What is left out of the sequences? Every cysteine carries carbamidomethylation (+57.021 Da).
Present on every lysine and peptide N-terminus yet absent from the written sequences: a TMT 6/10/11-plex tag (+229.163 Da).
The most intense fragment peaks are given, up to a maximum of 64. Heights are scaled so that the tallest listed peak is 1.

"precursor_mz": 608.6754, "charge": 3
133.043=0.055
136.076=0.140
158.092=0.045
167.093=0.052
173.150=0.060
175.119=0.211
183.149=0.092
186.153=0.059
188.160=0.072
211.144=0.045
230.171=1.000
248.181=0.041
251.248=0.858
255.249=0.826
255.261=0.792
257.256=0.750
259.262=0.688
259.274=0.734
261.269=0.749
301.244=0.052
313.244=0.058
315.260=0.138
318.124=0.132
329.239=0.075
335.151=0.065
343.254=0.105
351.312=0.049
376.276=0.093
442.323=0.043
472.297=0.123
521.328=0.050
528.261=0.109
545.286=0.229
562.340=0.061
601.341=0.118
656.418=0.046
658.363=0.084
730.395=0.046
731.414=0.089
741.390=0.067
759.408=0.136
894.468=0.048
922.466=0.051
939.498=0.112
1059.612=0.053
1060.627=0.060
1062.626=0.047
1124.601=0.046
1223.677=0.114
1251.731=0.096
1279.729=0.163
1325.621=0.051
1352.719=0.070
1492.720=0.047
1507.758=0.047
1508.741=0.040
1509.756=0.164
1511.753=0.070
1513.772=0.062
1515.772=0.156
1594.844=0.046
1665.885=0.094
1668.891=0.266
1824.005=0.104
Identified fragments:
m/z 230.17: cleaved tag
m/z 545.29: y4
m/z 175.12: y1
m/z 1279.73: b7
m/z 136.08: imm(Y)
m/z 315.26: a1
m/z 759.41: b5
m/z 318.12: y2-NH3
m/z 472.30: b2
m/z 601.34: b3
m/z 1223.68: y8
m/z 528.26: y4-NH3
m/z 343.25: b1
m/z 1824.01: precursor
m/z 1251.73: a7
m/z 731.41: a5
m/z 658.36: b4
m/z 1352.72: y9
m/z 741.39: y10^2
m/z 335.15: y2
m/z 133.04: imm(C(cam))
m/z 922.47: b6
m/z 158.09: y1-NH3
Shortlist:
* LEEGTYKPICR	confident, 99%
Chemical formula: C75[13C]8H136N18[15N]2O23S
Calculated mass: 1823.0017 Da
Precursor neutral mass: 1823.004 Da
Residues whose order the peaks leave open: P8-I9

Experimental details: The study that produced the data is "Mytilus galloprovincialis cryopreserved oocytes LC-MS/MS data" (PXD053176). The sample comes from Mytilus galloprovincialis. Experimental condition: material: oocytes; multiplexed conditions: seawater control, DMSO 1.5 M, ethylene glycol 1.5 M, each cryoprotectant with flash freezing or monitored slow freezing; fraction: 4. The protease here was trypsin. For these measurements the instrument was LTQ Orbitrap Elite.